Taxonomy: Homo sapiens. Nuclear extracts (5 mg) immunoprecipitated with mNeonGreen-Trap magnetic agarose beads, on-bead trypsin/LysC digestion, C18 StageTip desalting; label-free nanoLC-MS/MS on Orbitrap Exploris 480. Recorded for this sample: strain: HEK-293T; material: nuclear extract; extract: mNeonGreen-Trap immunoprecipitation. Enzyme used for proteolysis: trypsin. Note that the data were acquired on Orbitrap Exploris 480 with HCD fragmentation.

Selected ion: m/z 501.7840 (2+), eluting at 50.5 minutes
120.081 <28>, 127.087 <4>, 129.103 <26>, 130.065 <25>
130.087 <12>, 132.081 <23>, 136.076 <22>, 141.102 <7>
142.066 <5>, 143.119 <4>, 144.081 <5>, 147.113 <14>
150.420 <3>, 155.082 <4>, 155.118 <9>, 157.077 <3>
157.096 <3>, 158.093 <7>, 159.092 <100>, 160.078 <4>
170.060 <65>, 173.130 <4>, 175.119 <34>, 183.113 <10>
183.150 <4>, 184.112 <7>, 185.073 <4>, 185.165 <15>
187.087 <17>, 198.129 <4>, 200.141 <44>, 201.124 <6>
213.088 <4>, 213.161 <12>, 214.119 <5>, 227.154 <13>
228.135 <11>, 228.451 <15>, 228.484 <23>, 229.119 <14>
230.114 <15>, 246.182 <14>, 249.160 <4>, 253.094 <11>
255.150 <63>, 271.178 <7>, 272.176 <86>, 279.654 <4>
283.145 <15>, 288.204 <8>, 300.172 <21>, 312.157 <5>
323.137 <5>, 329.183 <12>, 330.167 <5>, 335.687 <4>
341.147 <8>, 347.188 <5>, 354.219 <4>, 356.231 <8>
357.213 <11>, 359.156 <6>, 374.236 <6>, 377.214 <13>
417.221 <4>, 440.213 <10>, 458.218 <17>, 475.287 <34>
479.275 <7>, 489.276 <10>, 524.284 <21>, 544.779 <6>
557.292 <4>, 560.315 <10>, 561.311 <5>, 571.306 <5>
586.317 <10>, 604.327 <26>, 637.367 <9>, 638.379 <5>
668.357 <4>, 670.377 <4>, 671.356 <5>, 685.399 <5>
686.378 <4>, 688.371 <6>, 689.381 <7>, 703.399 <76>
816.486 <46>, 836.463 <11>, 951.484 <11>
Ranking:
#1 WLVETQVK	confident, 99%
Modifications: none; Formula: C47H75N11O13; Monoisotopic mass: 1001.5546 Da; Explained intensity: 40%; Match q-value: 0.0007; Source protein: Protein PIMREG (PIMREG, Q9BSJ6); Organism: Homo sapiens; Observed mass: 1001.553 Da; Residues whose order the peaks leave open: none
Annotated peaks: {"147.113": "y1", "246.182": "y2", "374.236": "y3", "475.287": "y4", "604.327": "y5", "703.399": "y6", "816.486": "y7", "300.172": "b2", "129.103": "y1-H2O", "130.087": "y1-NH3", "356.231": "y3-H2O", "357.213": "y3-NH3", "586.317": "y5-H2O", "685.399": "y6-H2O", "686.378": "y6-NH3", "272.176": "a2", "312.157": "internal VET-H2O", "329.183": "internal TQV", "330.167": "internal VET", "341.147": "internal ETQ-H2O", "359.156": "internal ETQ", "159.092": "immonium W"}